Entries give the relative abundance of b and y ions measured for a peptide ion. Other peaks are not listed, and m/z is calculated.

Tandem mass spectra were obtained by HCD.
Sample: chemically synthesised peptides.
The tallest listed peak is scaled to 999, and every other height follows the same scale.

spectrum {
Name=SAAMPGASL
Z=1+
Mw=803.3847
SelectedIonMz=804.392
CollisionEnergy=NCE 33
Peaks
159.076 [100] "b2"
219.134 [50] "y2"
230.114 [400] "b3"
290.171 [30] "y3"
347.193 [30] "y4"
361.154 [20] "b4"
444.245 [999] "y5"
575.286 [60] "y6"
586.265 [10] "b7"
}

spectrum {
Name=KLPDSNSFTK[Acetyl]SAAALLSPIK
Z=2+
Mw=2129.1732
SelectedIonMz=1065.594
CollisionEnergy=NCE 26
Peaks
147.113 [10] "y1"
242.186 [10] "b2"
357.250 [150] "y3"
444.282 [100] "y4"
454.266 [60] "b4"
557.366 [20] "y5"
670.450 [50] "y6"
695.354 [10] "b13^2"
730.873 [40] "b14^2"
787.415 [10] "b15^2"
812.524 [40] "y8"
883.561 [20] "y9"
887.473 [20] "b17^2"
935.999 [90] "b18^2"
945.004 [999] "y18^2"
970.593 [100] "y10"
990.489 [10] "b9"
992.541 [40] "b19^2"
1001.546 [140] "y19^2"
1140.699 [60] "y11"
1241.746 [80] "y12"
1388.815 [20] "y13"
1460.738 [40] "b14"
1475.847 [70] "y14"
1573.822 [10] "b15"
1589.890 [20] "y15"
1676.922 [60] "y16"
1686.906 [20] "b16"
1773.938 [50] "b17"
1889.001 [20] "y18"
}

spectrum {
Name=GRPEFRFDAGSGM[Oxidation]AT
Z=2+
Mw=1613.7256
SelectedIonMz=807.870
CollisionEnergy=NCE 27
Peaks
120.066 [20] "y1"
191.103 [30] "y2"
214.130 [360] "b2"
338.138 [20] "y3"
440.225 [220] "b4"
503.249 [999] "b8^2"
538.767 [40] "b9^2"
567.278 [40] "b10^2"
587.294 [40] "b5"
610.250 [180] "y7"
610.794 [60] "b11^2"
639.305 [40] "b12^2"
701.309 [30] "y13^2"
712.822 [100] "b13^2"
743.395 [60] "b6"
748.341 [130] "b14^2"
779.359 [30] "y14^2"
1005.490 [260] "b8"
1175.515 [130] "y11"
1401.610 [210] "y13"
}

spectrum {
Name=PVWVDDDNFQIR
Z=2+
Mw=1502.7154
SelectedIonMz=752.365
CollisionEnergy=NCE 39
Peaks
175.119 [480] "y1"
197.128 [999] "b2"
288.203 [120] "y2"
383.208 [300] "b3"
416.262 [100] "y3"
482.276 [50] "b4"
563.330 [130] "y4"
677.373 [709] "y5"
792.400 [400] "y6"
907.427 [430] "y7"
1022.454 [589] "y8"
1121.522 [490] "y9"
1307.601 [430] "y10"
1406.670 [90] "y11"
}

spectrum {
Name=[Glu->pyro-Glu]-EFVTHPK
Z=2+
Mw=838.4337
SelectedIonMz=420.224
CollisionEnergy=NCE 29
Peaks
147.113 [110] "y1"
241.640 [20] "y4^2"
244.166 [999] "y2"
259.108 [80] "b2"
291.174 [210] "y5^2"
358.176 [70] "b3"
364.708 [40] "y6^2"
381.224 [230] "y3"
459.224 [80] "b4"
482.272 [739] "y4"
581.341 [360] "y5"
596.283 [70] "b5"
}

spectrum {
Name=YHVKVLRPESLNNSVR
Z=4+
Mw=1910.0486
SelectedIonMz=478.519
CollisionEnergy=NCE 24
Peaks
175.119 [106] "y1"
181.113 [42] "y3^2"
238.135 [64] "y4^2"
274.187 [319] "y2"
295.156 [106] "y5^2"
301.130 [149] "b2"
314.184 [21] "b5^2"
361.219 [510] "y3"
400.198 [42] "b3"
403.896 [149] "b10^3"
441.591 [85] "b11^3"
475.262 [744] "y4"
479.605 [489] "b12^3"
517.619 [128] "b13^3"
528.293 [42] "b4"
546.630 [42] "b14^3"
561.825 [64] "b9^2"
583.336 [64] "y15^3"
586.313 [128] "y10^2"
589.305 [404] "y5"
605.341 [999] "b10^2"
642.855 [42] "y11^2"
661.883 [893] "b11^2"
718.904 [617] "b12^2"
740.445 [42] "b6"
775.926 [149] "b13^2"
}

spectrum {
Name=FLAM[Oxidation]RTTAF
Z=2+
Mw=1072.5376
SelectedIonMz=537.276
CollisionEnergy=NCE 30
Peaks
166.086 [320] "y1"
237.123 [130] "y2"
261.160 [300] "b2"
332.197 [50] "b3"
407.200 [30] "y7^2"
419.218 [40] "b7^2"
454.737 [30] "b8^2"
463.742 [50] "y8^2"
595.320 [60] "y5"
635.333 [20] "b5"
736.381 [30] "b6"
742.355 [140] "y6"
813.392 [999] "y7"
837.429 [100] "b7"
908.466 [120] "b8"
926.476 [130] "y8"
}

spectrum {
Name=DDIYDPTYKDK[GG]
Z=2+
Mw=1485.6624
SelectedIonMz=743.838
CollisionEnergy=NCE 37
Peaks
231.061 [659] "b2"
261.156 [230] "y1"
344.145 [400] "b3"
376.183 [380] "y2"
433.224 [80] "y6^2"
504.278 [789] "y3"
507.209 [20] "b4"
622.235 [30] "b5"
667.341 [460] "y4"
768.389 [220] "y5"
865.441 [999] "y6"
980.468 [130] "y7"
1143.532 [60] "y8"
}

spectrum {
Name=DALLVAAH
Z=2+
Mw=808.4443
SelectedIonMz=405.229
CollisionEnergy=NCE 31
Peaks
156.077 [999] "y1"
187.071 [350] "b2"
227.114 [230] "y2"
298.151 [240] "y3"
300.155 [280] "b3"
397.219 [599] "y4"
413.239 [40] "b4"
510.303 [450] "y5"
512.308 [20] "b5"
623.388 [150] "y6"
}

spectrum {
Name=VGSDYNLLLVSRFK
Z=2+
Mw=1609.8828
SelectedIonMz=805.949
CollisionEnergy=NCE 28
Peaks
147.113 [190] "y1"
157.097 [100] "b2"
294.181 [210] "y2"
359.156 [200] "b4"
537.314 [789] "y4"
626.874 [340] "y10^2"
636.262 [140] "b6"
636.383 [609] "y5"
727.904 [350] "y12^2"
749.346 [220] "b7"
749.467 [999] "y6"
756.414 [539] "y13^2"
975.635 [320] "y8"
1089.678 [569] "y9"
1252.741 [230] "y10"
}

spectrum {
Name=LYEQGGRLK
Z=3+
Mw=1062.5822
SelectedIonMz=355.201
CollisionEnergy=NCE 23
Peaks
147.113 [50] "y1"
265.674 [20] "y5^2"
277.155 [60] "b2"
329.703 [130] "y6^2"
394.225 [350] "y7^2"
473.319 [30] "y4"
475.756 [999] "y8^2"
530.341 [320] "y5"
658.399 [300] "y6"
787.442 [60] "y7"
804.400 [20] "b7"
}

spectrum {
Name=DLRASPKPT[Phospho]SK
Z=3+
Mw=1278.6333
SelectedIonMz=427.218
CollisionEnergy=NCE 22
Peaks
147.113 [167] "y1"
234.145 [666] "y2"
256.609 [119] "y4^2"
272.148 [119] "b5^2"
320.674 [167] "b6^2"
369.183 [214] "y6^2"
384.722 [452] "b7^2"
385.219 [190] "b3"
456.257 [48] "b4"
512.212 [642] "y4"
523.755 [190] "b9^2"
526.268 [71] "y9^2"
543.289 [999] "b5"
737.359 [119] "y6"
768.436 [214] "b7"
}

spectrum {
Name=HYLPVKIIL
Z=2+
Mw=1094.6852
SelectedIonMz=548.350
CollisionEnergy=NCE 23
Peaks
132.102 [60] "y1"
245.186 [210] "y2"
301.130 [310] "b2"
358.270 [40] "y3"
369.719 [40] "b6^2"
414.214 [190] "b3"
426.261 [599] "b7^2"
482.803 [999] "b8^2"
610.335 [150] "b5"
682.486 [230] "y6"
738.430 [210] "b6"
795.570 [290] "y7"
851.514 [180] "b7"
958.634 [90] "y8"
}